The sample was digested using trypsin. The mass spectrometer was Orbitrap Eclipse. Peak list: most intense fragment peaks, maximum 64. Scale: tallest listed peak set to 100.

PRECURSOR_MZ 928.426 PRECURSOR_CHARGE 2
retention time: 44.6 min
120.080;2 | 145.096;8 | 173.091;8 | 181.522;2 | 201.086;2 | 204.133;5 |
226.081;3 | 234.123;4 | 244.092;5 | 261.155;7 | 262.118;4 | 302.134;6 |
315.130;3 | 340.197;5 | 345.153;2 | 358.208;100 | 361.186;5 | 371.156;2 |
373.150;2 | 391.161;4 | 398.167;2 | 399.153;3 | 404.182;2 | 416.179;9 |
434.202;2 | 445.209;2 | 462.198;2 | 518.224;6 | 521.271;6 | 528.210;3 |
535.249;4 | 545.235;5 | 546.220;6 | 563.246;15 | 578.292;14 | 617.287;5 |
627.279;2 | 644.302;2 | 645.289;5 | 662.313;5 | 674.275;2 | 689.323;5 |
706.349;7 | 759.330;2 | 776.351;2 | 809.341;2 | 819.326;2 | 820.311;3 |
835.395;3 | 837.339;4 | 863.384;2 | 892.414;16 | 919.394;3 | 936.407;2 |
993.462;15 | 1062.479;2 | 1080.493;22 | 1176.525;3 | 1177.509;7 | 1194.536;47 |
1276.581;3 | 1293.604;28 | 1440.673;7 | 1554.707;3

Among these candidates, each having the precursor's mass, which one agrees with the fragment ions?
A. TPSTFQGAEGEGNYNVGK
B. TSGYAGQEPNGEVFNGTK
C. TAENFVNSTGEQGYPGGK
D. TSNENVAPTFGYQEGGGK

C. Matches among the b and y ions: 3 for A, 0 for B, 21 for C and 4 for D.

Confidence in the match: high
Annotation:
mz,ion
120.080,imm(F)
145.096,a2
173.091,b2
201.086,int AE
204.133,y2
226.081,int EN-18
234.123,int NF-28
244.092,int EN
261.155,y3
262.118,int NF
302.134,b3
315.130,int AEN
340.197,y4-18
358.208,y4
361.186,int NFV
373.150,int ENF-18
391.161,int ENF
398.167,b4-18
399.153,b4-17
416.179,b4
462.198,int AENF
521.271,y5
535.249,a5
545.235,b5-18
546.220,b5-17
563.246,b5
578.292,y6
644.302,b6-18
645.289,b6-17
662.313,b6
689.323,y7-17
706.349,y7
759.330,b7-17
776.351,b7
835.395,y8
863.384,b8
892.414,y9
993.462,y10
1062.479,y11-18
1080.493,y11
1176.525,y12-18
1177.509,y12-17
1194.536,y12
1276.581,y13-17
1293.604,y13
1440.673,y14
1554.707,y15